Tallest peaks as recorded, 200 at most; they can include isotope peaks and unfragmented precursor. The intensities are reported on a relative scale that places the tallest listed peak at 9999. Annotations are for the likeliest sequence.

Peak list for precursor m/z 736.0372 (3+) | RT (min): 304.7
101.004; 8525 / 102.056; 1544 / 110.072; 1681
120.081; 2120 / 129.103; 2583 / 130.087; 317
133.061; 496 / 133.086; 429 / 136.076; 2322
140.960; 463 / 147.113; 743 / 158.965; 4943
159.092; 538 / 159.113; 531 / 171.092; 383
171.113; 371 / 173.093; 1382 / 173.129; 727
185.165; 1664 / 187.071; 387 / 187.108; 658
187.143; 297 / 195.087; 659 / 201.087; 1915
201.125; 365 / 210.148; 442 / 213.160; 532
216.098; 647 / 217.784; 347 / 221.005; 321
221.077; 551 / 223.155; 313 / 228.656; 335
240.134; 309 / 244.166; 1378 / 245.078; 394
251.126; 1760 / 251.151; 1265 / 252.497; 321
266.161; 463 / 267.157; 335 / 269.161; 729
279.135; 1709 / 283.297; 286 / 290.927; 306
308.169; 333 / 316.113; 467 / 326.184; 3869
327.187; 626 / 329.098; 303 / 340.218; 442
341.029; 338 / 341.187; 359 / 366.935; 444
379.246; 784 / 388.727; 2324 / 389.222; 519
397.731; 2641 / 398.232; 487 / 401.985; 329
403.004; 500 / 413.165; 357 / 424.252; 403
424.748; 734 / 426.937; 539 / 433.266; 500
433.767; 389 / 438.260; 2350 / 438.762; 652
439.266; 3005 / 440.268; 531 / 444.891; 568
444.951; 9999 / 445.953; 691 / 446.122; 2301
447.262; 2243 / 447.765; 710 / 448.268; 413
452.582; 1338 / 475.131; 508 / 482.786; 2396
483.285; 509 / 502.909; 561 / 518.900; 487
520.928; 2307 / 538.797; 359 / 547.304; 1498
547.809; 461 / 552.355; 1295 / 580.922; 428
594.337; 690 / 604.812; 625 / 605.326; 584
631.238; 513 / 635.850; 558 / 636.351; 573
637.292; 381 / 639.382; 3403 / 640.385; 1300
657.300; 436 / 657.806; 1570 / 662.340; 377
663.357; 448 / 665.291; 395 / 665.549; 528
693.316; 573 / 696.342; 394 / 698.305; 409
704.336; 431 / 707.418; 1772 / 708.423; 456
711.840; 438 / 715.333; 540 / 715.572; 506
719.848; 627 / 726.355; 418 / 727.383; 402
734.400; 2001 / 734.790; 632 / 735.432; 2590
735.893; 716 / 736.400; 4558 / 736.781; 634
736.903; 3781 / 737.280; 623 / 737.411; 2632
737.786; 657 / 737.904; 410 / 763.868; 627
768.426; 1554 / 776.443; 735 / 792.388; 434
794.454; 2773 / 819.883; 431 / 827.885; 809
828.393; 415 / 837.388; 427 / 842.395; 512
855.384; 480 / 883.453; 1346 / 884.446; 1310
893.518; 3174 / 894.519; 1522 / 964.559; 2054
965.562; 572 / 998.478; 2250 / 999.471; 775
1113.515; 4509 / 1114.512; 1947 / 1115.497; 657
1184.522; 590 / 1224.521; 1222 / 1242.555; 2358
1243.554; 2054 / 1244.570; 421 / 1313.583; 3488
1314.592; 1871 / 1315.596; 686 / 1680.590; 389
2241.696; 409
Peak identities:
- 102.056: imm. E
- 110.072: imm. H
- 159.113: SV-CO internal
- 171.113: VA internal
- 173.093: AE-CO internal
- 173.129: IS-CO internal
- 187.108: SV internal
- 195.087: GH internal
- 201.087: AE internal
- 201.125: IS internal
- 216.098: SQ internal
- 245.078: ED internal
- 251.151: y2-H2O
- 266.161: b2
- 269.161: y2
- 316.113: AED internal
- 326.184: y3
- 327.187: y3 iso1
- 379.246: b3
- 388.727: b7-H2O++
- 389.222: b7-NH3++
- 397.731: b7++
- 398.232: b7++ iso1
- 438.260: b8-H2O++
- 438.762: b8-H2O++ iso1
- 439.266: y4
- 440.268: y4 iso1
- 447.262: b8++
- 447.765: b8++ iso1
- 448.268: b8++ iso2
- 475.131: EDDD internal
- 482.786: b9++
- 483.285: b9++ iso1
- 538.797: b10-NH3++
- 547.304: b10++
- 547.809: b10++ iso1
- 552.355: y5
- 594.337: b5
- 604.812: b11++
- 639.382: y6
- 640.385: y6 iso1
- 657.300: y12++
- 662.340: b12++
- 707.418: b6
- 708.423: b6 iso1
- 719.848: b13++
- 768.426: y7
- 776.443: b7-H2O
- 794.454: b7
- 827.885: b15++
- 828.393: b15++ iso1
- 883.453: y8
- 893.518: b8
- 894.519: b8 iso1
- 964.559: b9
- 965.562: b9 iso1
- 998.478: y9
- 1113.515: y10
- 1114.512: y10 iso1
- 1224.521: y11-H2O
- 1242.555: y11
- 1243.554: y11 iso1
- 1313.583: y12
- 1314.592: y12 iso1
- 1315.596: y12 iso2
Leading candidate: KHISQISVAEDDDESLLGHL
P(correct): 99%
Also possible: none found
Mods: none
Precursor error: -0.7 ppm
Protein: Adenosine 5'-monophosphoramidase HINT1 (HINT1, P49773)
Taxon: Homo sapiens
Observed mass: 2205.090 Da
Order taken from the database: K1-H2, S4-Q5, H19-L20

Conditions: Source organism: Homo sapiens. Sample conditions: extract: multidrug inhibitor bead kinase enrichment; method: 2 m monolithic silica-C18 column, Q Exactive. Note that fragmentation was by HCD.